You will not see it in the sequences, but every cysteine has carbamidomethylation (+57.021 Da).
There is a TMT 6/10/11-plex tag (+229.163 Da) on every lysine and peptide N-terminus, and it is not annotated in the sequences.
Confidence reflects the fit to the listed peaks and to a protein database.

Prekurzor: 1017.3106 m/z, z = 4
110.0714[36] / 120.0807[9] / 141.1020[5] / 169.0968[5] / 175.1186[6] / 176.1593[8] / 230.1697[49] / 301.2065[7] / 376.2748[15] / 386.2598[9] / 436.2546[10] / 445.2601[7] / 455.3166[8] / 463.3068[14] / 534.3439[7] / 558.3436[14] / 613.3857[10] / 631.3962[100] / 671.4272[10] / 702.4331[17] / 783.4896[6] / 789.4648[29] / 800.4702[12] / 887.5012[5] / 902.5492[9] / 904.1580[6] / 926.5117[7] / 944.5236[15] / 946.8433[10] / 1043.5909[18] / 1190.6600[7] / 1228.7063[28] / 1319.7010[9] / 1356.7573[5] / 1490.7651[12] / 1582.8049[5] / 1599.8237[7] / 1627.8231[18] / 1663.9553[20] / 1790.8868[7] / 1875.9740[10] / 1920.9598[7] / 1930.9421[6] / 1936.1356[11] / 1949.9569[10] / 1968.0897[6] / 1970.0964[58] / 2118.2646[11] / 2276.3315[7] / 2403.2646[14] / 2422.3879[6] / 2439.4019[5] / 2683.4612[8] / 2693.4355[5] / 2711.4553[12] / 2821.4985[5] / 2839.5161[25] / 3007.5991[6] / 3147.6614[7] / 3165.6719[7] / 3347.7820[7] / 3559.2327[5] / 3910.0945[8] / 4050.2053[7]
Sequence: SGALLESGVFEGNHYGTPKPPIQPAGTLSAPASK
Est. probability: 99%
Modifications: only the fixed ones
Formula: C175[13C]12H296N43[15N]3O54
Cleavages seen: 23 of 33
Protein: Uncharacterized protein (NEMVEDRAFT_v1g20232, A7S157)
Position in protein: 164-197
Protein's organism: Nematostella vectensis
Measured neutral mass: 4065.213 Da
Identified fragments:
110.0714[36] H immonium / 120.0807[9] F immonium / 141.1020[5] int(PA-CO) / 169.0968[5] int(PA) / 175.1186[6] ? / 176.1593[8] ? / 230.1697[49] intact tag / 301.2065[7] ? / 376.2748[15] y(1) / 386.2598[9] ? / 436.2546[10] int(PPIQ) / 445.2601[7] b(3) / 455.3166[8] int(PK) / 463.3068[14] y(2) / 534.3439[7] y(3) / 558.3436[14] b(4) / 613.3857[10] y(4)-H2O / 631.3962[100] y(4) / 671.4272[10] b(5) / 702.4331[17] y(5) / 783.4896[6] ? / 789.4648[29] y(6) / 800.4702[12] b(6) / 887.5012[5] b(7) / 902.5492[9] y(7) / 904.1580[6] b(22)^3 / 926.5117[7] b(8)-H2O / 944.5236[15] b(8) / 946.8433[10] b(23)^3 / 1043.5909[18] b(9) / 1190.6600[7] b(10) / 1228.7063[28] y(11) / 1319.7010[9] b(11) / 1356.7573[5] y(12) / 1490.7651[12] b(13) / 1582.8049[5] ? / 1599.8237[7] a(14) / 1627.8231[18] b(14) / 1663.9553[20] y(15) / 1790.8868[7] b(15) / 1875.9740[10] ? / 1920.9598[7] ? / 1930.9421[6] b(17)-H2O / 1936.1356[11] ? / 1949.9569[10] ? / 1968.0897[6] ? / 1970.0964[58] ? / 2118.2646[11] y(17) / 2276.3315[7] y(19) / 2403.2646[14] b(19) / 2422.3879[6] y(20)-NH3 / 2439.4019[5] y(20) / 2683.4612[8] ? / 2693.4355[5] b(22)-NH3 / 2711.4553[12] ? / 2821.4985[5] b(23)-NH3 / 2839.5161[25] ? / 3007.5991[6] ? / 3147.6614[7] b(27)-NH3 / 3165.6719[7] ? / 3347.7820[7] b(29)-NH3 / 3559.2327[5] ? / 3910.0945[8] ? / 4050.2053[7] ?

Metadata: Sample from Nematostella vectensis. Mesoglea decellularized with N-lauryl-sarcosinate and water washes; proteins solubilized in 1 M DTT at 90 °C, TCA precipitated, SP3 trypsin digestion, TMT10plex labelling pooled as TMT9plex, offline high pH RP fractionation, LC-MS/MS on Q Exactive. The peptides result from digestion with trypsin. The mass spectrometer used for acquisition was Q Exactive.